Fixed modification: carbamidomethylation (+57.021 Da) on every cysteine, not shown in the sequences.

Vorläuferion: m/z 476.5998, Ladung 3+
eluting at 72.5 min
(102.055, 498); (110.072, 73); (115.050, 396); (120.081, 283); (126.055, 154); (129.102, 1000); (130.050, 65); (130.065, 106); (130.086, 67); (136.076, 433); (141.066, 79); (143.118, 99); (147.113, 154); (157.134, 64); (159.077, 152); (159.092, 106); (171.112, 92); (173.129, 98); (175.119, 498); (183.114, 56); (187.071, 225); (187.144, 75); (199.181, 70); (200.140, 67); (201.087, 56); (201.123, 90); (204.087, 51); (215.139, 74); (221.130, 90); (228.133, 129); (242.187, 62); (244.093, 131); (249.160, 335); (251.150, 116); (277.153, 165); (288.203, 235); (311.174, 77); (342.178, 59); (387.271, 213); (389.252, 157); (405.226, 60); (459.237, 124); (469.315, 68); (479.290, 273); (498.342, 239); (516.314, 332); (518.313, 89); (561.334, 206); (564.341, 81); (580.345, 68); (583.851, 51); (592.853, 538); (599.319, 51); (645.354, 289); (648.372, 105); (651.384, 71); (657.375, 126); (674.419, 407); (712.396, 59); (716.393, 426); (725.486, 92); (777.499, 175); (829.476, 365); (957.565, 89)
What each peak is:
| m/z | ion |
|---|---|
| 102.055 | immonium E |
| 115.050 | b2 |
| 175.119 | y1 |
| 228.133 | int(GGI) |
| 244.093 | b3 |
| 288.203 | y2 |
| 387.271 | y3 |
| 479.290 | y8++ |
| 516.314 | y4 |
| 564.341 | y10++ |
| 583.851 | y11-H2O++ |
| 592.853 | y11++ |
| 599.319 | b7 |
| 645.354 | y5 |
| 648.372 | y12-H2O++ |
| 657.375 | y12++ |
| 712.396 | b8 |
| 716.393 | y6 |
| 829.476 | y7 |
| 957.565 | y8 |
Best hit: GGEGGIKLAEEVLR, probability 0.50; GGEGGIKLAEEVIR, probability 0.50
These differ only by I and L, which have the same mass.
Measured neutral mass: 1426.778 Da

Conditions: Protease used: trypsin.